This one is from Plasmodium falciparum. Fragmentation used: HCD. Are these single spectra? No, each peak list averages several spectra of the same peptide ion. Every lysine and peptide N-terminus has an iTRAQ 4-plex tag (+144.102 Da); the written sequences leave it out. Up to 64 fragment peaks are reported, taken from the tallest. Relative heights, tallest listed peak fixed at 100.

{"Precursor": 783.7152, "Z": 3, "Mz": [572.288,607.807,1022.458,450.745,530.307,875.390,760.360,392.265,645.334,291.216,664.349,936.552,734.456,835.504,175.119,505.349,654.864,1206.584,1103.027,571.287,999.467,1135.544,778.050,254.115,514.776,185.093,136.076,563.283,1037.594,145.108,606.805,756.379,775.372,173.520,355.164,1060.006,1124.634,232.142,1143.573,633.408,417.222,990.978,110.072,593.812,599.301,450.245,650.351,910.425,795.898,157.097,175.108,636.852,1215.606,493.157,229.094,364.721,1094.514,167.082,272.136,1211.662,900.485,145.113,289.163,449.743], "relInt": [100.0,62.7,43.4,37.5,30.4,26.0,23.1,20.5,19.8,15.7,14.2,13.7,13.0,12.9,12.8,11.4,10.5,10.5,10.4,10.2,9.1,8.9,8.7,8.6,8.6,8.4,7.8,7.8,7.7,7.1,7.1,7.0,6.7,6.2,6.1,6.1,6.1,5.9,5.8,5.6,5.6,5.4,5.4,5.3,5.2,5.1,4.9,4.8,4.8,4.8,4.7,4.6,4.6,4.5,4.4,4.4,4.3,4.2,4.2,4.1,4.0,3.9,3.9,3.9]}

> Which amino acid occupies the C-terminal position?
R, that is, arginine.

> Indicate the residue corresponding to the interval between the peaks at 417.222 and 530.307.
Observed difference: 113.085. Matching residue: leucine or isoleucine (L/I). Residue mass: 113.084.

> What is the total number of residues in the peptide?
The peptide is 18 residues long.

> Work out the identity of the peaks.
110.072: imm(H)
145.108: tag ion
175.119: y1
232.142: b1
272.136: y2-NH3
289.163: y2
364.721: b4^2+
417.222: y3
450.745: b6^2+
493.157: int(FDDD)
514.776: b7^2+
530.307: y4
563.283: b8-H2O^2+
572.288: b8^2+
607.807: b9^2+
645.334: y5
664.349: b10^2+
760.360: y6
778.050: p-NH3^3+
875.390: y7
900.485: b6
910.425: b14^2+
990.978: y16^2+
1022.458: y8
1135.544: y9
1143.573: b8
1206.584: y10

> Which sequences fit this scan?
SHSKGDQDAIFDDDIQNR - confident, 99%

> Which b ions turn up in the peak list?
b1, b4, b6, b7, b8, b9, b10 and b14.

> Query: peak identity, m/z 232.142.
The ion b1 gives the peak at m/z 232.142; it corresponds to the first residue (S), charge 1+.

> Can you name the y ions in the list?
y1, y2, y3, y4, y5, y6, y7, y8, y9, y10 and y16.